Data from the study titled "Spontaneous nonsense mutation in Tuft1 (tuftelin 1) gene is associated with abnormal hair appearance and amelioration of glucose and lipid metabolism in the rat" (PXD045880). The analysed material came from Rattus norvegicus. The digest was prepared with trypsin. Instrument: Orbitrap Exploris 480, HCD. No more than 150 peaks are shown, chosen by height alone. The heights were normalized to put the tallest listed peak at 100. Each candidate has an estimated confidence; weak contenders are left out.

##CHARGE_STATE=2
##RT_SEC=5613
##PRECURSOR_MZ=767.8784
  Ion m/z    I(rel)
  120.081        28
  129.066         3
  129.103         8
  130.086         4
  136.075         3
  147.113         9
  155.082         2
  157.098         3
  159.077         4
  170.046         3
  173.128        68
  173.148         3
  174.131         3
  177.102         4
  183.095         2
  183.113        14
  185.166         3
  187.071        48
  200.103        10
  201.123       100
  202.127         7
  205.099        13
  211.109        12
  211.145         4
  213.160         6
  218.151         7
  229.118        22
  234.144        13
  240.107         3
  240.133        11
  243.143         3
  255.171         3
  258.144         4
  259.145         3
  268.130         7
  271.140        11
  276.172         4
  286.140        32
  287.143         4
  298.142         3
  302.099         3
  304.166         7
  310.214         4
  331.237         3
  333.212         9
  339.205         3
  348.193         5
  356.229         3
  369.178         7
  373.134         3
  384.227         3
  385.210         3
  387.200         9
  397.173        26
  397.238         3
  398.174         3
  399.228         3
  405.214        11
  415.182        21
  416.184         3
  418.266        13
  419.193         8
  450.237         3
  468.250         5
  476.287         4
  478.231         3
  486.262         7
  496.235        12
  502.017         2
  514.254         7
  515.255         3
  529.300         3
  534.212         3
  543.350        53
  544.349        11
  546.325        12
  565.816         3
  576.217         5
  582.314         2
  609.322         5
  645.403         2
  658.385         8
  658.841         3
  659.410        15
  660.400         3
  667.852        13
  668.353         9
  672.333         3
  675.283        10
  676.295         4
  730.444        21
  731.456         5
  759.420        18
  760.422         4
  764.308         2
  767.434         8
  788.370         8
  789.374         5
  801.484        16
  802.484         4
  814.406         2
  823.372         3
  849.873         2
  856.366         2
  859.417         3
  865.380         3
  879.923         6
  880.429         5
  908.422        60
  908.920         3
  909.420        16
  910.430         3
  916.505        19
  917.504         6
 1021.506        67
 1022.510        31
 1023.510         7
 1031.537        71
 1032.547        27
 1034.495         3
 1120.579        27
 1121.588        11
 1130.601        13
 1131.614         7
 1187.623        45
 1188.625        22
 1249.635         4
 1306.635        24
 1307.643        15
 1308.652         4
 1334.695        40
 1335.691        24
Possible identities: {"EVGEVLC[Methylthio]TDPLVSK": "very high"}
Modifications: methylthio (MMTS) blocking on C7
Share of listed intensity explained: 49%
Backbone bonds with an ion: 11 of 13
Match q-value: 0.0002
Order taken from the database: E1-V2, P10-L11
Marked peaks: 129.103 y1-H2O, 130.086 y1-NH3, 147.113 y1, 157.098 internal VG, 159.077 internal GE-CO, 185.166 internal VL-CO, 187.071 internal GE, 201.123 a2, 202.127 a2 iso1, 211.109 b2-H2O, 211.145 internal PL, 213.160 internal VL, 229.118 b2, 234.144 y2, 258.144 a3, 268.130 b3-H2O, 286.140 b3, 287.143 b3 iso1, 310.214 internal PLV, 333.212 y3, 385.210 internal VGEV, 397.173 b4-H2O, 398.174 b4-H2O iso1, 415.182 b4, 416.184 b4 iso1, 496.235 b5-H2O, 514.254 b5, 515.255 b5 iso1, 543.350 y5, 544.349 y5 iso1, 609.322 b6-H2O, 658.385 y6, 759.420 y7, 760.422 y7 iso1, 908.422 y8, 909.420 y8 iso1, 910.430 y8 iso2, 1021.506 y9, 1022.510 y9 iso1, 1023.510 y9 iso2, 1120.579 y10, 1121.588 y10 iso1, 1306.635 y12, 1307.643 y12 iso1, 1308.652 y12 iso2
Another precursor seems to contribute: TVFGVDDAALQSLAK, 2+, precursor 767.91. Ions: 218.151 y2, 348.193 b3, 405.214 b4, 418.266 y4, 546.325 y5, 659.410 y6, 730.444 y7, 801.484 y8, 916.505 y9, 1031.537 y10, 1130.601 y11, 1187.623 y12, 1334.695 y13